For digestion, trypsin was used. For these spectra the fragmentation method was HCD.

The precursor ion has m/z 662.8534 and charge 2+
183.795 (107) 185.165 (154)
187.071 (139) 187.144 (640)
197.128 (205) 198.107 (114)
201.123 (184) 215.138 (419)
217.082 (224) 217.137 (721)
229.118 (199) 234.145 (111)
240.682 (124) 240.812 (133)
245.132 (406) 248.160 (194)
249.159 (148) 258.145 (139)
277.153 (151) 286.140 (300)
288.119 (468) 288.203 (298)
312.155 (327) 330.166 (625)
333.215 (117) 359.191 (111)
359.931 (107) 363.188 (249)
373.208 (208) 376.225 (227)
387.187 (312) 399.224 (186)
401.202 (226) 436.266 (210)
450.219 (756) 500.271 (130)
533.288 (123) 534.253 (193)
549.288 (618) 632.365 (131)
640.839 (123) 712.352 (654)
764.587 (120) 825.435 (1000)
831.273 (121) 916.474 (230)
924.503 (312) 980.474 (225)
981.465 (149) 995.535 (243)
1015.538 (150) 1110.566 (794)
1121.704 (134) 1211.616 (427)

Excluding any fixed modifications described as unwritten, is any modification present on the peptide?
None to report.

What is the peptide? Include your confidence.
ITDAVLYVSSEK, very high

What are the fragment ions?
y3 at 363.19, y4 at 450.22, y5 at 549.29, y6 at 712.35, y7 at 825.44, y8 at 924.50, y9 at 995.54, y10 at 1110.57, y11 at 1211.62, b2 at 215.14, b3 at 330.17, b4 at 401.20, b5 at 500.27, y2-18 at 258.15, b2-18 at 197.13, b3-18 at 312.16, a2 at 187.14, a4 at 373.21, int DA at 187.07, int TD at 217.08, int LY-28 at 249.16, int LY at 277.15, int DAV at 286.14, int TDA at 288.12, int VLY at 376.23, int TDAV at 387.19, int DAVL at 399.22